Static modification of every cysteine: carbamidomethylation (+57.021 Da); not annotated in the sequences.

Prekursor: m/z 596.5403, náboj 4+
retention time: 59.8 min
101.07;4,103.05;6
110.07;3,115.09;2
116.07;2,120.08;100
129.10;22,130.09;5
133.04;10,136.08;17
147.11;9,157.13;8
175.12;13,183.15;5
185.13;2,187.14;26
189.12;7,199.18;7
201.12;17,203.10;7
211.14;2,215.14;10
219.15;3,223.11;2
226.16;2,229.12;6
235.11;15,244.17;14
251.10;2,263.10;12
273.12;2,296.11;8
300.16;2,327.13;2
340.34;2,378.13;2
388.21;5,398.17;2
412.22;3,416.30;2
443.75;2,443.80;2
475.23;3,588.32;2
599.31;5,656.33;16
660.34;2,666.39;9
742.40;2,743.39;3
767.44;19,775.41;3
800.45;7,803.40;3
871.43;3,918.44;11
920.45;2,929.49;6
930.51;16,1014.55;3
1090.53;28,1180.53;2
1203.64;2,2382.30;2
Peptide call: ALREEGFDFDICYTSYLKR
Conf.: near certain, 99%
Close rivals: none found
Mods: only the fixed ones | Formula: C107H159N27O33S | Error: +0.3 ppm | Matched intensity: 62% | Bonds covered: 12 of 18 | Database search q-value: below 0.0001 | Neutral mass: 2382.132 Da | Order not shown by the fragments: A1-L2, R3-E5, F9-D10, S15-Y16, L17-K18
Peaks accounted for: 120.08 Imm-F, 133.04 Imm-C(cam), 136.08 Imm-Y, 157.13 a2, 175.12 y1, 185.13 b2, 201.12 int(DI-28), 223.11 int(SY-28), 229.12 int(DI), 235.11 int(FD-28), 251.10 int(SY), 263.10 int(FD), 300.16 b5^2, 378.13 int(DFD), 416.30 y3, 599.31 b5, 656.33 b6, 666.39 y5, 767.44 y6, 775.41 a7, 803.40 b7, 918.44 b8, 930.51 y7, 1090.53 y8, 1180.53 b10, 1203.64 y9

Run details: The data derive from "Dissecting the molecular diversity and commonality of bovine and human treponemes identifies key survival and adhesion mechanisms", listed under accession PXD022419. Cleaved with trypsin. Acquisition instrument: Q Exactive.